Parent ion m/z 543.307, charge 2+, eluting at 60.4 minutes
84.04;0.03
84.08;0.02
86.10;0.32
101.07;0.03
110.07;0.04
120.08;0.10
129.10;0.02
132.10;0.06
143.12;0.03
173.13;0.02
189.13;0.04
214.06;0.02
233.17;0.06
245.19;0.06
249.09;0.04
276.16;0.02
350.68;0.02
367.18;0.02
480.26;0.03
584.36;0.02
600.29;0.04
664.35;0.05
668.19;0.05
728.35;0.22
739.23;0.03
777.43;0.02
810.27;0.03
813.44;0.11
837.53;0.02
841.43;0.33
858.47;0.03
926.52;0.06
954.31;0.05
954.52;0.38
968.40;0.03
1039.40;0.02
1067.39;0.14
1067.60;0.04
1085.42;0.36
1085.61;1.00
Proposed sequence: TM[Oxidation]ITHQILL (confidence 98%)
PTMs: oxidation on M2
Monoisotopic mass: 1084.5951 Da
Bonds covered: 5 of 8
From protein: tRNA (guanosine(18)-2'-O)-methyltransferase TARBP1 (TARBP1, Q13395)
Taxon: Homo sapiens
Order not shown by the fragments: T1-M2, I3-H5
Marked peaks:
immonium Q-17	84.04
immonium L/I	86.10
immonium Q	101.07
immonium H	110.07
y1	132.10
y2	245.19
b2	249.09
internal THQ	367.18
internal ITHQ	480.26
b5	600.29
b6-64	664.35
b6	728.35
b7-64	777.43
a7	813.44
y7	837.53
b7	841.43
a8	926.52
b8	954.52
precursor	1085.61

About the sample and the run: Source organism: Homo sapiens. Sample conditions: run type: fraction series; strain: SK-N-MC expressing HLA-A*02:01; material: cells; health: Ewing sarcoma; treatment: untreated; extract: HLA class I peptides (bb7.2 immunoprecipitation); fraction: 6. The workflow contained no protease digestion step. Run on Orbitrap Fusion.